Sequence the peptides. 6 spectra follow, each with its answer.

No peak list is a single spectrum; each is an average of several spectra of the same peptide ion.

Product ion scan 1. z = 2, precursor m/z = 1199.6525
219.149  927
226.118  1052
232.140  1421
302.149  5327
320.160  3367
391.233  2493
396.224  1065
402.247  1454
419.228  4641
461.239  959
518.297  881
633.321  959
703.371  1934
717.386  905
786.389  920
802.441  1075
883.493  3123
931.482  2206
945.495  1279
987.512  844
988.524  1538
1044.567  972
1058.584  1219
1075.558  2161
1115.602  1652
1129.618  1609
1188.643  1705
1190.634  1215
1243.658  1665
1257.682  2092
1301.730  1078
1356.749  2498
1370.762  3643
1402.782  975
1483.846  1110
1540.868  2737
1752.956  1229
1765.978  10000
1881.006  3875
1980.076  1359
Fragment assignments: 232.14 -> y2 | 402.25 -> y4 | 703.37 -> y7 | 802.44 -> y8 | 931.48 -> y9 | 1044.57 -> y10 | 1115.60 -> y11 | 1257.68 -> y12 | 1370.76 -> y13 | 1483.85 -> y14 | 1540.87 -> y15 | 1765.98 -> y17 | 883.49 -> y17 2+ | 1881.01 -> y18 | 1980.08 -> y19 | 320.16 -> b3 | 419.23 -> b4 | 518.30 -> b5 | 633.32 -> b6 | 302.15 -> b3-H2O | 391.23 -> a4 | 226.12 -> internal-PQ | 396.22 -> internal-PQGI | 461.24 -> internal-FVVD
Leading candidate: ATFVVDPQGIIQ[Methyl]AIEVTAEGIGR (prob. 99%)
Calculated mass: 2397.2904 Da
Share of listed intensity explained: 73%

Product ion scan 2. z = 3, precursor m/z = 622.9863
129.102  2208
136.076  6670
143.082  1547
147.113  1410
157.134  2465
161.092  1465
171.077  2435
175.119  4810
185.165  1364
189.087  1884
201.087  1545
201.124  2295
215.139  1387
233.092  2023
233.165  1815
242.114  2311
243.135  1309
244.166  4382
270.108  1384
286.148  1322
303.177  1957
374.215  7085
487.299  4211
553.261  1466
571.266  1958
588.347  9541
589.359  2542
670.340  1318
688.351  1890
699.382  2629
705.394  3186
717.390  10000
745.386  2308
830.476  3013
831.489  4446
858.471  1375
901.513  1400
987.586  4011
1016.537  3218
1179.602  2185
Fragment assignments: 175.12 -> y1 | 303.18 -> y2 | 374.22 -> y3 | 487.30 -> y4 | 588.35 -> y5 | 717.39 -> y6 | 830.48 -> y7 | 901.51 -> y8 | 1016.54 -> y9 | 1179.60 -> y10 | 189.09 -> b2 | 688.35 -> b7 | 286.15 -> y2-NH3 | 699.38 -> y6-H2O | 171.08 -> b2-H2O | 242.11 -> b3-H2O | 670.34 -> b7-H2O | 161.09 -> a2 | 201.09 -> internal-AE | 201.12 -> internal-SI | 215.14 -> internal-TL | 243.14 -> internal-LE | 136.08 -> immonium Y | 589.36 -> y5 M+1
Leading candidate: STAESIVYS[Formyl]ALETLAQR (prob. 99%)
Calculated mass: 1865.9371 Da
Share of listed intensity explained: 68%

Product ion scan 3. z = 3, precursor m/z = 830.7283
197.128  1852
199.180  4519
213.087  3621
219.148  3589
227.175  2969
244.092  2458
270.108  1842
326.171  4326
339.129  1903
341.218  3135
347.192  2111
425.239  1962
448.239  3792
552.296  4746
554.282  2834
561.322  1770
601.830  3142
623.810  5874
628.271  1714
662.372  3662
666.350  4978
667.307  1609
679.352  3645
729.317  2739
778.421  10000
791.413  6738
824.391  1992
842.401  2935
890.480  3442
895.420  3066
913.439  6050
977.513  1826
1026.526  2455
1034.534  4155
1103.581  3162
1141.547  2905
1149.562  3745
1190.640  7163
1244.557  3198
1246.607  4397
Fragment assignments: 347.19 -> y3 | 448.24 -> y4 | 561.32 -> y5 | 662.37 -> y6 | 791.41 -> y7 | 890.48 -> y8 | 977.51 -> y9 | 1034.53 -> y10 | 1149.56 -> y11 | 1246.61 -> y12 | 623.81 -> y12 2+ | 628.27 -> b5 | 729.32 -> b6 | 842.40 -> b7 | 913.44 -> b8 | 1026.53 -> b9 | 1141.55 -> b10 | 1244.56 -> b11 | 824.39 -> b7-H2O | 895.42 -> b8-H2O | 219.15 -> a2 | 213.09 -> internal-PD | 270.11 -> internal-PDG
Leading candidate: FVDEHTLALDCPDGSVETLTAEK (prob. 99%)
Calculated mass: 2489.1632 Da
Share of listed intensity explained: 55%

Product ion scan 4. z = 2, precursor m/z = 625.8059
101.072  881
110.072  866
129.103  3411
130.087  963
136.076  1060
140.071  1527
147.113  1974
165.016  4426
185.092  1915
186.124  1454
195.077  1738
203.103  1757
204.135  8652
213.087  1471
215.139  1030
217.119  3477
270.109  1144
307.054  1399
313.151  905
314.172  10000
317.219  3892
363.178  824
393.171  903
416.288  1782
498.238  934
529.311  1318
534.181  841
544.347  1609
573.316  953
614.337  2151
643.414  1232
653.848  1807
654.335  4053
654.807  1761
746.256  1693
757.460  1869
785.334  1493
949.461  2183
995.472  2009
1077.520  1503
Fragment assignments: 147.11 -> y1 | 204.14 -> y2 | 317.22 -> y3 | 416.29 -> y4 | 544.35 -> y5 | 643.41 -> y6 | 757.46 -> y7 | 129.10 -> y1-H2O | 130.09 -> y1-NH3 | 186.12 -> y2-H2O | 213.09 -> b2-H2O | 270.11 -> b3-H2O | 203.10 -> a2 | 101.07 -> immonium Q
Leading candidate: ETGAC[Dioxidation]NVQVIGK (prob. 99%)
Calculated mass: 1249.5973 Da
Share of listed intensity explained: 38%

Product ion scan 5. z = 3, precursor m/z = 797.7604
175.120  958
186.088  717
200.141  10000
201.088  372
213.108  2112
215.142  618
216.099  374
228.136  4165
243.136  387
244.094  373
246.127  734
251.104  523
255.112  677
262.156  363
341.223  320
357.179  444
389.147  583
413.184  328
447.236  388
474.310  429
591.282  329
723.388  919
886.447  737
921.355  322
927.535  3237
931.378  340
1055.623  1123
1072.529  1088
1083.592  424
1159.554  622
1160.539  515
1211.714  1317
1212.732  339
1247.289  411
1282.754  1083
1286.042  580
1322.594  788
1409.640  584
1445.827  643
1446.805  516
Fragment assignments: 175.12 -> y1 | 262.16 -> y2 | 474.31 -> y4 | 927.54 -> y8 | 1055.62 -> y9 | 1211.71 -> y11 | 1282.75 -> y12 | 1445.83 -> y13 | 228.14 -> b2 | 341.22 -> b3 | 200.14 -> a2 | 215.14 -> internal-IE-CO | 216.10 -> internal-EN-CO | 243.14 -> internal-IE | 244.09 -> internal-EN | 357.18 -> internal-IEN | 1212.73 -> y11 M+1
Leading candidate: [Carbamidomethyl]-AVIENYAQYAGVKPEQVLVSR (prob. 99%)
Calculated mass: 2390.2594 Da
Share of listed intensity explained: 64%

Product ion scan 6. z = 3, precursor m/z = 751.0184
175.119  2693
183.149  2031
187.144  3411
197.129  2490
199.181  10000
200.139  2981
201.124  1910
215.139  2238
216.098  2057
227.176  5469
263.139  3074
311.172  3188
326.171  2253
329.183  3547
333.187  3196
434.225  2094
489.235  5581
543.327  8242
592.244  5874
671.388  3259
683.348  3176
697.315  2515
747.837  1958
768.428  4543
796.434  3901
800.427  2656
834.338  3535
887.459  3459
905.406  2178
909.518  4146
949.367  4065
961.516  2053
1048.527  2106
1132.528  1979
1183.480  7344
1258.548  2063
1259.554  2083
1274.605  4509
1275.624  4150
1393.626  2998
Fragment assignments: 175.12 -> y1 | 333.19 -> y3 | 543.33 -> y5 | 671.39 -> y6 | 800.43 -> y7 | 887.46 -> y8
Leading candidate: FDGNAC[Carbamidomethyl]VL[Dioxidation]LNNNSEQPIGTR (prob. 90%)
Calculated mass: 2250.0335 Da
Share of listed intensity explained: 17%

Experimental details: Source organism: Escherichia coli. The technique used to fragment the peptides was HCD.